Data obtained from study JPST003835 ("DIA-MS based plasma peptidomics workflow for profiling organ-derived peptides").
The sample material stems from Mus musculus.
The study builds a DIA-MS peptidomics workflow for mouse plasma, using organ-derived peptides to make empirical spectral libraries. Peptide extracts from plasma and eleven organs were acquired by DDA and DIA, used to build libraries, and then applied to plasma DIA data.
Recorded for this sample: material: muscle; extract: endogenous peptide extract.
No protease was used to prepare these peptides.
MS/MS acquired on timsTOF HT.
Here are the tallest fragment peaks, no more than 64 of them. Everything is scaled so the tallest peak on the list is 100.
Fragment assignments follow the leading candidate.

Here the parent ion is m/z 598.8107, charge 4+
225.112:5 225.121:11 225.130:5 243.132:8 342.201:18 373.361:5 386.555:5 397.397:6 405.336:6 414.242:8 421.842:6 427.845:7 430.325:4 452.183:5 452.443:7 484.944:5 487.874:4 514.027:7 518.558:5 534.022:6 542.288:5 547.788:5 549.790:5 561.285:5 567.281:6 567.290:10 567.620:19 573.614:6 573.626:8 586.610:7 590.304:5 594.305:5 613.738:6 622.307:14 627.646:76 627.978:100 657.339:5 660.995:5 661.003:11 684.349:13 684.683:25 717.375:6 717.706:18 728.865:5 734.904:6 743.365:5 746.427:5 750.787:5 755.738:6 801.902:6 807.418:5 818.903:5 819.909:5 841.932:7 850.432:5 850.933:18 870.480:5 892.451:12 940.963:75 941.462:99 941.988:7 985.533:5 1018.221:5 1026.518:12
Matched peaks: 818.90 -> y12²⁺, 892.45 -> y13²⁺, 940.96 -> y14²⁺, 627.65 -> y14³⁺, 684.35 -> y16³⁺, 717.38 -> y17³⁺, 243.13 -> b2, 342.20 -> b3, 734.90 -> b12²⁺, 728.87 -> y11-NH3²⁺, 225.12 -> b2-H2O, 594.31 -> parent-H2O⁴⁺, 567.29 -> int FYQK, 627.98 -> y14³⁺ M+1, 684.68 -> y16³⁺ M+1, 941.46 -> y14²⁺ M+1
Candidate: (ac)-SLVAVPFYQKRHKHFDQSY, 90%
Chemical formula: C112H162N30O29
Calculated mass: 2391.2124 Da
Error: +0.5 ppm
Intensity explained: 59%
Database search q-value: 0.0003
From protein: Myomesin 2 (Myom2, Q14BI5)
Residues: 2-20
Taxon: Mus musculus